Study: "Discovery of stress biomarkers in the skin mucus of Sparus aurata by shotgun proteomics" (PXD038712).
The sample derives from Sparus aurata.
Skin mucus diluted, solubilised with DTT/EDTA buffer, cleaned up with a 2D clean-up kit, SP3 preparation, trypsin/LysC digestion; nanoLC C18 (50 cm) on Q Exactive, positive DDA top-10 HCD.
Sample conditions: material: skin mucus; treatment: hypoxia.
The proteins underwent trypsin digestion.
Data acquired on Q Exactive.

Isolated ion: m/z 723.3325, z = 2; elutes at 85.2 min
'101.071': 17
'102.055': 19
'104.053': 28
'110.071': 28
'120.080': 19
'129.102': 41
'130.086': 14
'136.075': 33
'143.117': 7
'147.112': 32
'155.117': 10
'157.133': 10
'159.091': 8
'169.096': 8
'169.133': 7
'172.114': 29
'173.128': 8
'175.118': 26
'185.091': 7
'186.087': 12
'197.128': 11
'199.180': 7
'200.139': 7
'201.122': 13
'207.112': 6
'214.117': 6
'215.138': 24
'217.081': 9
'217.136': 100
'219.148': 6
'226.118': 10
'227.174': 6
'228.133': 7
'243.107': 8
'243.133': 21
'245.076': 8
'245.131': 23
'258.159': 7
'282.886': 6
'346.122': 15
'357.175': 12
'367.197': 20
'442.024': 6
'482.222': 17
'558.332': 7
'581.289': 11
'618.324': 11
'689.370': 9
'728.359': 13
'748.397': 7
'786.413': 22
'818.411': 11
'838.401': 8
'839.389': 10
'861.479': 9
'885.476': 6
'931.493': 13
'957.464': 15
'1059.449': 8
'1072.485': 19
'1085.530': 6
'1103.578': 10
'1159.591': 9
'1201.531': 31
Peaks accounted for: 101.07 (imm Q), 102.06 (imm E), 104.05 (imm M), 120.08 (imm F), 129.10 (y(1)-18), 130.09 (y(1)-17), 136.08 (imm Y), 147.11 (y(1)), 215.14 (LE-28 internal), 217.08 (DT internal), 217.14 (a(2)), 243.13 (LE internal), 245.08 (ED internal), 245.13 (b(2)), 346.12 (EDT internal), 367.20 (y(3)), 482.22 (y(4)), 581.29 (y(5)), 728.36 (y(6)), 838.40 (y(7)-18), 839.39 (y(7)-17), 957.46 (y(8)), 1072.49 (y(9)), 1201.53 (y(10))
Putative IDs: {"MLEDTQFVDGYK": "99%"}
PTMs: none | Backbone bonds with an ion: 8 of 11 | Protein's organism: Sparus aurata | Stretches of unproven order: M1-L2, T5-Q6, G10-Y11
Probably co-isolated: VGGQTALEMGLVNR, 2+, precursor 722.88. Ions: 175.12 (y(1)), 214.12 (b(3)), 558.33 (y(5)), 689.37 (y(6)), 818.41 (y(7)), 931.49 (y(8)), 1103.58 (y(10))